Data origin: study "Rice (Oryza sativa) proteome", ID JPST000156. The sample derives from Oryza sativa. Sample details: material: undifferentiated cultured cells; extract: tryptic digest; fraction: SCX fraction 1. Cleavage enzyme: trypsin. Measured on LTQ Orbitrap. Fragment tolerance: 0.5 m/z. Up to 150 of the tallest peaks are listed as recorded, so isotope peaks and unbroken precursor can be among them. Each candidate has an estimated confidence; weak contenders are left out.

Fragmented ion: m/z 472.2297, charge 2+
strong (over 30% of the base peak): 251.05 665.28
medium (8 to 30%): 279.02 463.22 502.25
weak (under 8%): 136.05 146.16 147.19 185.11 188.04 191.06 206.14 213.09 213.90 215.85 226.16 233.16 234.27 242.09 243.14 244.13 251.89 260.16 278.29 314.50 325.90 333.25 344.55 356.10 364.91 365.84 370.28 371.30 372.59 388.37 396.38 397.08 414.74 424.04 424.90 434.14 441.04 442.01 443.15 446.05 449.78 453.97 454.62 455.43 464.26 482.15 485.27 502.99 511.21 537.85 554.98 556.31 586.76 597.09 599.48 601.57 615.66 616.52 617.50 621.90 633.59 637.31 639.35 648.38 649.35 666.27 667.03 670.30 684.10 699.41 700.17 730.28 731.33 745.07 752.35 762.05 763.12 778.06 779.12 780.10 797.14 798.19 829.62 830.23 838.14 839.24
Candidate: DYYNQLK
Confidence in the match: secure
Modifications: none | Intensity explained: 79% | Backbone bonds with an ion: 4 of 6 | Observed mass: 942.445 Da
Fragment assignments:
147.19 → y1+
251.05 → a2+
260.16 → y2+
279.02 → b2+
424.04 → b3-H2O+
424.90 → b3-H2O+ 13C
442.01 → b3+
443.15 → b3+ 13C
463.22 → prec-H2O++
502.25 → y4+
665.28 → y5+
779.12 → b6-H2O+
797.14 → b6+
798.19 → b6+ 13C